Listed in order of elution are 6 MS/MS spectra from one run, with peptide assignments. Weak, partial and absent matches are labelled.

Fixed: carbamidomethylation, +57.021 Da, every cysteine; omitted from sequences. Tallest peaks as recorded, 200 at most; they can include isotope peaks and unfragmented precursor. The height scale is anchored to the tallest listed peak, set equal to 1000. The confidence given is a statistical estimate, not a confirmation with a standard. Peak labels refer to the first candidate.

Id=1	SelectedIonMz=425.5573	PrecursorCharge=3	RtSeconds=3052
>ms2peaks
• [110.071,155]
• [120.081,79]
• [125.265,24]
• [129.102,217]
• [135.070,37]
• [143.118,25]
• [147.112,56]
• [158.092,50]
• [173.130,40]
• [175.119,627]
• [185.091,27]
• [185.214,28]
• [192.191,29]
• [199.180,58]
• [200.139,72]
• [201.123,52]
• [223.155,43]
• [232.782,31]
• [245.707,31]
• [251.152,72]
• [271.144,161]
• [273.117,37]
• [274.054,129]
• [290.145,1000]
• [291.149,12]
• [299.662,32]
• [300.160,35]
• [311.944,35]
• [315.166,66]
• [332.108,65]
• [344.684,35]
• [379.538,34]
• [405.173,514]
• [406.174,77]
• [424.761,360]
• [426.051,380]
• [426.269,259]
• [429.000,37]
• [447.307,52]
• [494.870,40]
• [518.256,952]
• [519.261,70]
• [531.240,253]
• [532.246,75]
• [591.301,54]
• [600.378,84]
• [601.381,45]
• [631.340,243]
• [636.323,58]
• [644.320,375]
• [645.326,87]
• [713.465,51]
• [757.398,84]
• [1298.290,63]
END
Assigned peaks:
ion	m/z
y(1) +R	175.12
y(2) +D	290.15
y(3) +D	405.17
y(4) +L	518.26
y(5) +L	631.34
b(2) +AK	200.14
b(3) +D	315.17
b(5) +TD	531.24
b(6) +L	644.32
y(1)-NH3	158.09
y(2)-NH3	273.12
internal-DTD	332.11
y(2) 13C	291.15
y(3) 13C	406.17
y(4) 13C	519.26
b(5) 13C	532.25
b(6) 13C	645.33
Possible identities:
- AKDTDLLLDDR, probability 98%
Theoretical neutral mass: 1273.6514 Da

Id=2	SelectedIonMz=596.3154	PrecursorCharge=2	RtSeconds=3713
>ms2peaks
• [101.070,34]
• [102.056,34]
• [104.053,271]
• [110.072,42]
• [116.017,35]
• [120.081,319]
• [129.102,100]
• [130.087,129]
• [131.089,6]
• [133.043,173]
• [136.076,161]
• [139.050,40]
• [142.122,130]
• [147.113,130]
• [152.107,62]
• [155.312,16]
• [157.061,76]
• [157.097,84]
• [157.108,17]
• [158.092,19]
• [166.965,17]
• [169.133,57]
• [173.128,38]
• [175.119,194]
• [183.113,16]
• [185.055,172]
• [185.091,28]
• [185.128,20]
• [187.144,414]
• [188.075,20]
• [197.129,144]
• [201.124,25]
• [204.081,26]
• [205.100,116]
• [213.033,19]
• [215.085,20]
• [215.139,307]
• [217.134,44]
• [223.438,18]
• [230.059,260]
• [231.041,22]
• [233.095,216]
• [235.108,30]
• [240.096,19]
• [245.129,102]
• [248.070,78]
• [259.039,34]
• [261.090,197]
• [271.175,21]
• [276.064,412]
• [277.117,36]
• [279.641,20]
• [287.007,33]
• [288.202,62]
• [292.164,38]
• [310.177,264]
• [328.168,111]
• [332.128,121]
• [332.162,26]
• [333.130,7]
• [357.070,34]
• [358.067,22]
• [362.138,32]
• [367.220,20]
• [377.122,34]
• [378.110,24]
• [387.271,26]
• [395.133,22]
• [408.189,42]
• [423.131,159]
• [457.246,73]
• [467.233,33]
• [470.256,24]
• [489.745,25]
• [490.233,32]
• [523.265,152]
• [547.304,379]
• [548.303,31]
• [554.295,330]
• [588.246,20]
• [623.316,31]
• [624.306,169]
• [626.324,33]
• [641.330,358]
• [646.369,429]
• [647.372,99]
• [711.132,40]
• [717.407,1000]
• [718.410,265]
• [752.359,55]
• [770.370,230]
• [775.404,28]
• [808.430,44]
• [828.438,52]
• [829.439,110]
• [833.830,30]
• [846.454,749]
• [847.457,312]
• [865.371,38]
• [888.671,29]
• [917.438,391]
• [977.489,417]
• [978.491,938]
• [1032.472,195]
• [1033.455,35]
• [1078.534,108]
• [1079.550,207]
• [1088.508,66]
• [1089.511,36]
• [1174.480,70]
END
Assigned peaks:
ion	m/z
y(1) +R	175.12
y(2) +I	288.20
y(3) +V	387.27
y(4) +C	547.30
y(5) +V	646.37
y(6) +A	717.41
y(7) +E	846.45
y(8) +M	977.49
y(9) +T	1078.53
b(2) +LT	215.14
y(1)-H2O	157.11
y(1)-NH3	158.09
y(2)-NH3	271.18
y(7)-H2O	828.44
b(2)-H2O	197.13
b(3)-H2O	328.17
a(2)	187.14
internal-MEA	332.13
internal-TME	362.14
immonium E	102.06
immonium M	104.05
immonium C(cam)	133.04
internal-MEA 13C	333.13
y(4) 13C	548.30
y(5) 13C	647.37
y(6) 13C	718.41
y(7) 13C	847.46
Possible identities:
- LTMEAVCVIR, probability 99%
Theoretical neutral mass: 1190.6152 Da
Probable co-eluting peptide: CDFESPFYK, charge 2, m/z 596.75; its peaks: y(1) 147.11, b(2) 276.06, y(2) 310.18, b(3) 423.13, y(3) 457.25, y(4) 554.30, y(5) 641.33, y(6) 770.37, y(7) 917.44, y(8) 1032.47

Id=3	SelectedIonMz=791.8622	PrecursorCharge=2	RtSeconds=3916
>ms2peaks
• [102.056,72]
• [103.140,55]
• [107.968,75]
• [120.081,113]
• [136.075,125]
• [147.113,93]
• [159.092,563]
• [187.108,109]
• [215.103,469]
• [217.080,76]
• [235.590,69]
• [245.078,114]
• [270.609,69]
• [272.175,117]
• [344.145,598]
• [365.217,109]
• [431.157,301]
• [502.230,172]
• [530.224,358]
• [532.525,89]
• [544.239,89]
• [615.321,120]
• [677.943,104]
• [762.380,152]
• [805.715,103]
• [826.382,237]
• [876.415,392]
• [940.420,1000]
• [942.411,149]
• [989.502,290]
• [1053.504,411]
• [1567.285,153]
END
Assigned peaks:
ion	m/z
y(1) +K	147.11
y(3) +FA	365.22
y(7)	826.38
y(8) +N	940.42
y(9) +I	1053.50
b(2) +VD	215.10
b(3) +E	344.15
b(4) +W	530.22
y(7)-CH4SO	762.38
y(9)-CH4SO	989.50
a(2)	187.11
a(4)	502.23
internal-DE	245.08
internal-DEW	431.16
internal-DEWI	544.24
immonium E	102.06
immonium F	120.08
immonium W	159.09
Possible identities:
- VDEWINAM[+15.9949]DQFAK, probability 99%
Theoretical neutral mass: 1581.7133 Da

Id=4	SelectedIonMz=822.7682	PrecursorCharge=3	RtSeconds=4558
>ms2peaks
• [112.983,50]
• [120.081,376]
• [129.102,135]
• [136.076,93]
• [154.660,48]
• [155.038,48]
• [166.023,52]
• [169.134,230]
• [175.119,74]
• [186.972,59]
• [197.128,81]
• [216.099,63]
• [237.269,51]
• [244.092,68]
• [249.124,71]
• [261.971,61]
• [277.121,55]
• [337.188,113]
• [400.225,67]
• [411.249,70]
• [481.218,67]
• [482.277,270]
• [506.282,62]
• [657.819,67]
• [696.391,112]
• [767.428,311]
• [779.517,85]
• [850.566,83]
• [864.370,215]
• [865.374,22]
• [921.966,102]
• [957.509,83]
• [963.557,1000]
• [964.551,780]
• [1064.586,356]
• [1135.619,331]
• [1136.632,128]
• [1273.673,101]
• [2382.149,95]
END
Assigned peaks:
ion	m/z
y(1) +R	175.12
y(3) +HV	411.25
y(5) +WV	696.39
y(6) +A	767.43
y(8) +PV	963.56
y(8) 2+	482.28
y(9) +T	1064.59
y(10) +A	1135.62
b(2) +NE	244.09
b(7)	864.37
b(8) 2+ +P	481.22
y(18)-H2O 2+	957.51
b(12)-NH3 2+	657.82
a(2)	216.10
internal-PV-CO	169.13
internal-PV	197.13
immonium Y	136.08
b(7) 13C	865.37
y(10) 13C	1136.63
Possible identities:
- NEKYEAEPLGSLATPVAWVHVR, probability 90%
Theoretical neutral mass: 2465.2703 Da

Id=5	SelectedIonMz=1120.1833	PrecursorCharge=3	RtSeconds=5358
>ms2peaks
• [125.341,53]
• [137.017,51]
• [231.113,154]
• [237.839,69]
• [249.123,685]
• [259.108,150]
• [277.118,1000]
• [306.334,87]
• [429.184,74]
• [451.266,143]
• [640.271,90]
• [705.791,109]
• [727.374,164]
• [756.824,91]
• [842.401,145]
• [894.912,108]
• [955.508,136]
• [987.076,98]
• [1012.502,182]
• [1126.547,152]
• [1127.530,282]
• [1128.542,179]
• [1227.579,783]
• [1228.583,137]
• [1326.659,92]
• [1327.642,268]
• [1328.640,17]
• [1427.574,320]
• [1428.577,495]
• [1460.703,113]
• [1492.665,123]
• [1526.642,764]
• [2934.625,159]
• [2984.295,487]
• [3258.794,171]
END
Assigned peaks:
ion	m/z
y(3) +YLR	451.27
y(5) +FE	727.37
y(6) +D	842.40
y(8) +GI	1012.50
y(9) +N	1126.55
y(10) +T	1227.58
y(11) +V	1326.66
b(2) +EF	277.12
b(2)-H2O	259.11
a(2)	249.12
y(10) 13C	1228.58
Possible identities:
- EFVPCGQWMHIDATNVM[+15.9949]VTNGIDFEYLR, probability 55%
- EFVPCGQWM[+15.9949]HIDATNVMVTNGIDFEYLR, probability 35%

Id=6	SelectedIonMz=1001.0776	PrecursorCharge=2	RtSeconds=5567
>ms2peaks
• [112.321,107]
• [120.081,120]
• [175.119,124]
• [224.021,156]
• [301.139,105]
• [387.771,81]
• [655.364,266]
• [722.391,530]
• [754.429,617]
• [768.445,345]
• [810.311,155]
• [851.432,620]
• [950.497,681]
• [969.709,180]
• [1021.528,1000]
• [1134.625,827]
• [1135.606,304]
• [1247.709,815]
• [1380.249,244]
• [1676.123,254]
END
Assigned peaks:
ion	m/z
y(1) +R	175.12
y(6)	722.39
y(7) +E	851.43
y(8) +V	950.50
y(9) +A	1021.53
y(10) +L	1134.63
y(11) +I	1247.71
b(7)	754.43
Possible identities:
- VLVEELAILAVEPIEAHR, probability 90%
Theoretical neutral mass: 2000.1306 Da

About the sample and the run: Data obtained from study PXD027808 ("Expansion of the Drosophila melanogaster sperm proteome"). Organism of origin: Drosophila melanogaster. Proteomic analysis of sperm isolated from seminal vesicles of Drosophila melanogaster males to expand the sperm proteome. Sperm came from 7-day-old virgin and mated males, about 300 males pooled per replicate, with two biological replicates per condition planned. Sample conditions: strain: w1118; material: sperm from seminal vesicles; time: 7 days old; medium: cornmeal medium. Proteins were cut into peptides with trypsin. Acquired on Q Exactive.